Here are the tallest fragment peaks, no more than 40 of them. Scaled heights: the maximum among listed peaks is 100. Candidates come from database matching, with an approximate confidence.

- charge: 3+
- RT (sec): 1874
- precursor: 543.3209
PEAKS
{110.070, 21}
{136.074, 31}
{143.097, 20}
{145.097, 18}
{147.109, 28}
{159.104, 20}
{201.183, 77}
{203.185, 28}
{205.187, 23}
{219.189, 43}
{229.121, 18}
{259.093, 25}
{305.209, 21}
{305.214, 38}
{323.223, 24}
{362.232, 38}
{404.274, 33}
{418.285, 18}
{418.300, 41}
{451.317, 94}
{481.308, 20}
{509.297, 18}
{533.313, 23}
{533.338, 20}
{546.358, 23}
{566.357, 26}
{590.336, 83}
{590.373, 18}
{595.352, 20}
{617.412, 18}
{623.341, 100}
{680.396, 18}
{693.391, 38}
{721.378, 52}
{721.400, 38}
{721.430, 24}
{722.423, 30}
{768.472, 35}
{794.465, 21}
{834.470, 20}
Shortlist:
1) [iTRAQ8plex]-GFNVIDNIK[iTRAQ8plex] [99%]
Theoretical neutral mass: 1626.9555 Da | Precursor error: -9.0 ppm | Matched intensity: 26% | Bonds covered: 5 of 8 | Measured neutral mass: 1626.941 Da | Order not shown by the fragments: I5-I8
Labelled peaks:
mz,ion
623.341,b3+
451.317,y1+
362.232,b1+
722.423,b4+
305.209,whole tag
481.308,a2+
595.352,a3+
509.297,b2+

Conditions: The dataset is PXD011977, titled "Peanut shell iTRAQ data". The biological source of the sample is Arachis hypogaea. Sample details: run type: fraction series; material: shell; extract: high-pH reversed-phase peptide fraction; itraq channels: mixed treatment conditions. Proteolytic enzyme: trypsin. The instrument used was TripleTOF 5600.